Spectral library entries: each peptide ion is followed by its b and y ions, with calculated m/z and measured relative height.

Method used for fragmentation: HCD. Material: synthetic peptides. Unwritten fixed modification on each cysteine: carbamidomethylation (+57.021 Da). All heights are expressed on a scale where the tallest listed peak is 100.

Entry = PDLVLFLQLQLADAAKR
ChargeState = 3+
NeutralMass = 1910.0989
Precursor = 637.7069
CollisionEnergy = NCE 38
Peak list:
175.12: 43 "y1+", 213.09: 100 "b2+", 223.15: 3 "y4++", 280.66: 2 "y5++", 303.21: 7 "y2+", 316.18: 4 "y6++",
326.17: 94 "b3+", 372.72: 4 "y7++", 374.25: 18 "y3+", 425.24: 43 "b4+", 445.29: 78 "y4+", 493.29: 5 "y9++",
538.32: 40 "b5+", 557.32: 3 "y10++", 560.32: 41 "y5+", 613.86: 4 "y11++", 631.35: 88 "y6+", 685.39: 60 "b6+",
687.40: 6 "y12++", 744.44: 94 "y7+", 798.48: 13 "b7+", 872.49: 68 "y8+", 926.53: 11 "b8+", 985.58: 56 "y9+",
1039.62: 1 "b9+", 1113.64: 23 "y10+", 1226.72: 11 "y11+", 1373.79: 4 "y12+"

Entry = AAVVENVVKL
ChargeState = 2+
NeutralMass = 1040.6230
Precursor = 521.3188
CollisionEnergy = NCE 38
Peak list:
132.10: 22 "y1+", 143.08: 67 "b2+", 242.15: 60 "b3+", 260.20: 100 "y2+", 341.22: 7 "b4+", 359.27: 34 "y3+",
450.28: 2 "y8++", 458.33: 9 "y4+", 572.38: 24 "y5+", 584.30: 6 "b6+", 701.42: 48 "y6+", 800.49: 55 "y7+",
899.56: 19 "y8+", 970.59: 2 "y9+"

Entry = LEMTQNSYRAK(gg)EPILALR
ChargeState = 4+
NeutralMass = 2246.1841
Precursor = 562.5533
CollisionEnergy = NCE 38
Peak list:
175.12: 32 "y1+", 243.13: 54 "b2+", 288.20: 7 "y2+", 341.73: 14 "y6++", 359.24: 35 "y3+", 472.32: 100 "y4+",
562.26: 5 "b9++", 585.41: 15 "y5+", 640.89: 5 "y10++", 682.46: 71 "y6+", 722.43: 18 "y11++", 765.94: 31 "y12++",
811.50: 12 "y7+", 822.96: 71 "y13++", 886.99: 41 "y14++", 937.52: 44 "y15++", 1124.68: 5 "y9+"

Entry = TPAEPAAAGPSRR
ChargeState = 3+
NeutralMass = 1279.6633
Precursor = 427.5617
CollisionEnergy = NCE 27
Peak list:
175.12: 2 "y1+", 199.11: 11 "b2+", 270.14: 5 "b3+", 322.19: 2 "y6++", 393.22: 4 "y8++", 399.19: 7 "b4+",
441.75: 90 "y9++", 506.27: 33 "y10++", 541.79: 100 "y11++", 590.32: 31 "y12++"